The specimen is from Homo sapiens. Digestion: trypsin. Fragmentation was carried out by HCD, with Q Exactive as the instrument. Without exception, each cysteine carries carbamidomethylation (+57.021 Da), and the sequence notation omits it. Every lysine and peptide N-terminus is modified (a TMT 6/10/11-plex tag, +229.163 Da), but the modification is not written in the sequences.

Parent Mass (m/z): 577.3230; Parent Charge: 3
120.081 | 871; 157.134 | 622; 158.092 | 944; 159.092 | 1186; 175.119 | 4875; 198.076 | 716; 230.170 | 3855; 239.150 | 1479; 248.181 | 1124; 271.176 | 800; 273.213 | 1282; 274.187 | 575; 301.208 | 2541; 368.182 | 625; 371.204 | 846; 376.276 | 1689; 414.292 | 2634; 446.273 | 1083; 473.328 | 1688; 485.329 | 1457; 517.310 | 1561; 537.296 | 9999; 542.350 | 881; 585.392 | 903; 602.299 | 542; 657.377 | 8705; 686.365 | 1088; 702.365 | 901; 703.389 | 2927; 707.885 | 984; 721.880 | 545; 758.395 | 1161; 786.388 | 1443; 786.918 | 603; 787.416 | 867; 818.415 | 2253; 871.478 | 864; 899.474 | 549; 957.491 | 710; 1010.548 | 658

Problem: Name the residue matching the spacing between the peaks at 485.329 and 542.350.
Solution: Gap 57.021: glycine (G), residue mass 57.021.

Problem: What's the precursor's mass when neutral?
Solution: Result 1728.947 Da; calc: (m/z − 1.00728) × 3.

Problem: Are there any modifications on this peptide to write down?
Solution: None.

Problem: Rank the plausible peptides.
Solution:
* ALAGDVRDWASAIR (99%)

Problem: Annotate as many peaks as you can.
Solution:
158.092: y1-NH3
159.092: W immonium
175.119: y1
230.170: cleaved tag
271.176: y2-NH3
273.213: a1
301.208: b1
371.204: int(DVR)
414.292: b2
446.273: y4
485.329: b3
517.310: y5
537.296: y9 2+
542.350: b4
657.377: b5
686.365: b11 2+
703.389: y6
721.880: b12 2+
818.415: y7
957.491: y8-NH3
1010.548: b8-NH3